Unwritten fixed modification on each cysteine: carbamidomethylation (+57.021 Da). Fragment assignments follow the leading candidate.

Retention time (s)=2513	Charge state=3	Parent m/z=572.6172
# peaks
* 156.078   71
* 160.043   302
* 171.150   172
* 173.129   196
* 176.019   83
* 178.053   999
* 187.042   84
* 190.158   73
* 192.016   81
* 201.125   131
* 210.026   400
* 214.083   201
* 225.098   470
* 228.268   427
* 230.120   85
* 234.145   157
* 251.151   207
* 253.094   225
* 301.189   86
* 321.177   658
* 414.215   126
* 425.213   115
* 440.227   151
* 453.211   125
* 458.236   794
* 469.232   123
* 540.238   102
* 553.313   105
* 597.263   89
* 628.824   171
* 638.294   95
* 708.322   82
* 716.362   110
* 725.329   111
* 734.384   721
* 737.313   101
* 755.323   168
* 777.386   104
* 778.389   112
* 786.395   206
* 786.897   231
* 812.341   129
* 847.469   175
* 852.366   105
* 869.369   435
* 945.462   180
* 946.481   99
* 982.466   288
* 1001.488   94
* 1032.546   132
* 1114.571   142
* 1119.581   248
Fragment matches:
ion	m/z
y2 +SK	234.15
y3 +S	321.18
y4 +H	458.24
y6 +YL	734.38
y7 +L	847.47
y9 +AN	1032.55
y10 +S	1119.58
y11^2+ +H	628.82
y14^2+ +SLD	786.40
b6	597.26
b9 +SAN	869.37
b10 +L	982.47
y4-H2O	440.23
y5-H2O	553.31
y14-H2O^2+	777.39
b3-H2O	214.08
int. SL-CO	173.13
int. SL	201.13
int. HS	225.10
int. LH	251.15
int. DH	253.09
int. YLH	414.22
int. LHSS	425.21
int. SLDH	453.21
y14^2+ isotope	786.90
Proposed sequence: GSSLDHSANLYLHSSK
How sure: confident
PTMs: none; Formula: C73H114N22O26; Theoretical neutral mass: 1714.8275 Da; Error: +1.3 ppm; Matched intensity: 58%; Bonds covered: 9 of 15; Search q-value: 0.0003

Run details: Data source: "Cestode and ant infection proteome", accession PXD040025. This one is from Temnothorax nylanderi. Protease for the digest: trypsin. Mass spectrometer Q Exactive HF, fragmentation HCD.